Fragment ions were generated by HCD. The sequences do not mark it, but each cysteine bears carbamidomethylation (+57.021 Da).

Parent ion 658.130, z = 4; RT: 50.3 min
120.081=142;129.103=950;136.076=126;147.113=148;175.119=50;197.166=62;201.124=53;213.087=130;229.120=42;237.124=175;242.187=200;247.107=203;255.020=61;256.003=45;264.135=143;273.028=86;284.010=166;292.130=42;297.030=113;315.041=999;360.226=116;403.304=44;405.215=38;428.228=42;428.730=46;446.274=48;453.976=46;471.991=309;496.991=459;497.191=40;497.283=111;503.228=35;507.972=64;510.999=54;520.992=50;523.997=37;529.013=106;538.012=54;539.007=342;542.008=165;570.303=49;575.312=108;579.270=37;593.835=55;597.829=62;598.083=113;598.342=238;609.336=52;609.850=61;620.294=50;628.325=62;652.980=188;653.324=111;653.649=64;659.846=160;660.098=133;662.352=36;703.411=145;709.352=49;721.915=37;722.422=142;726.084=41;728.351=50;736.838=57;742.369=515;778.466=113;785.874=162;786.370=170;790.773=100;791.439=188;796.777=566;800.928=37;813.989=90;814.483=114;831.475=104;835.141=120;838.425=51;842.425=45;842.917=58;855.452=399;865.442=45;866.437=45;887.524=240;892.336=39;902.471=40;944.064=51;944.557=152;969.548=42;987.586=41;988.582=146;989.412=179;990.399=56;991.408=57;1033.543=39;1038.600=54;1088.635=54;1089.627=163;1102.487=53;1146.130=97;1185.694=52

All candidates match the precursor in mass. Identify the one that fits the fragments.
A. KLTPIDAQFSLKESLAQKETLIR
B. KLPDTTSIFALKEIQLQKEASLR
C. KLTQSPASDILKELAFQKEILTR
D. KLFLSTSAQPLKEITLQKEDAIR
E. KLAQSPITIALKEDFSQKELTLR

Result: B, KLPDTTSIFALKEIQLQKEASLR. The matched b and y ions number 4 for A, 18 for B, 4 for C, 5 for D and 4 for E.

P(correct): 99%
Labelled peaks: 120.08: immonium F, 175.12: y1, 242.19: b2, 446.27: y4, 575.31: y5, 703.41: y6, 721.92: y12^2, 726.08: y19^3, 778.47: y13^2, 796.78: y21^3, 813.99: y14^2, 831.48: y7, 887.52: y15^2, 944.06: y16^2, 944.56: y8, 987.59: y17^2, 1088.64: y19^2, 1146.13: y20^2, 1185.69: y10